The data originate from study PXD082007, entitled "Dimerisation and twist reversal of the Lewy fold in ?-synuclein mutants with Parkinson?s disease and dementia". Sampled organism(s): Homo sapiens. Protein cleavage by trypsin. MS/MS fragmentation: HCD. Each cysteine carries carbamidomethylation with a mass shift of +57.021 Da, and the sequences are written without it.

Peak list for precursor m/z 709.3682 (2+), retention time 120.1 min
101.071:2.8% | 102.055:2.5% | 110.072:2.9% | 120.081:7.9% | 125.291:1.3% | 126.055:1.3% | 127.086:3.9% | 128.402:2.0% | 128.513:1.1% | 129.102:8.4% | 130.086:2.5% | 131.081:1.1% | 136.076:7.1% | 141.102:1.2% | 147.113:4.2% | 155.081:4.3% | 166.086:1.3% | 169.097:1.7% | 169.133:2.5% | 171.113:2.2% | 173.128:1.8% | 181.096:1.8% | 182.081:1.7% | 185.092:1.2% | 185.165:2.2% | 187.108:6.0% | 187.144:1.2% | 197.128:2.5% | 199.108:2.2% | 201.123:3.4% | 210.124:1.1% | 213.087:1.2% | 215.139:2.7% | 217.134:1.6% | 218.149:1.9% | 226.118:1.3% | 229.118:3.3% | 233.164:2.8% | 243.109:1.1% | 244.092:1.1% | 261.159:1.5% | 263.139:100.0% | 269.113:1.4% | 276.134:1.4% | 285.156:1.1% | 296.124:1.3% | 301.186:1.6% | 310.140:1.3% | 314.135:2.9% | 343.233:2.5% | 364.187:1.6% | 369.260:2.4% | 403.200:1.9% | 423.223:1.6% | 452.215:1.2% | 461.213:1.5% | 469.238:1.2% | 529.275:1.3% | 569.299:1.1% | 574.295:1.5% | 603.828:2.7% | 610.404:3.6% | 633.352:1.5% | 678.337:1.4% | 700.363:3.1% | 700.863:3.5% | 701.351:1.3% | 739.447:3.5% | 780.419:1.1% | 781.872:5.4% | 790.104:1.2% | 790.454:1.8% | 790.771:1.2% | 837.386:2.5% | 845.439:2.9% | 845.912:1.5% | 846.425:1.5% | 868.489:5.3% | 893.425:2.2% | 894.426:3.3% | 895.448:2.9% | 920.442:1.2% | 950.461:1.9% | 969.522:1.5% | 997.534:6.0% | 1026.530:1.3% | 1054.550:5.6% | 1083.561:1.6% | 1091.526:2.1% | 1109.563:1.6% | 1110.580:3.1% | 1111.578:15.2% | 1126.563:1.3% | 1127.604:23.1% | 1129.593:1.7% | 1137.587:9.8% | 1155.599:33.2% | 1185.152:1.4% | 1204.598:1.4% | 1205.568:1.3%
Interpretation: VIRLQEEEGTPF, almost certain, 99%
Share of listed intensity explained: 57%
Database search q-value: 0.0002
Source protein: Cyclin-dependent kinase 14 (CDK14, O94921)
Organism: Homo sapiens
Precursor neutral mass: 1416.722 Da
Specificity: one end was not made by the enzyme
Order not shown by the fragments: V1-I2, L4-Q5
Peaks accounted for: 101.07 -> immonium Q, 102.06 -> immonium E, 120.08 -> immonium F, 166.09 -> y1, 171.11 -> int TP-CO, 181.10 -> int TP-H2O, 185.17 -> a2, 199.11 -> int TP, 263.14 -> y2, 364.19 -> y3, 369.26 -> b3, 403.20 -> y4-H2O, 569.30 -> b10-H2O^2+, 610.40 -> b5, 700.36 -> precursor-H2O^2+, 700.86 -> precursor-H2O^2+ isotope, 739.45 -> b6, 868.49 -> b7, 997.53 -> b8, 1054.55 -> b9, 1127.60 -> a10, 1137.59 -> b10-H2O, 1155.60 -> b10, 1205.57 -> y10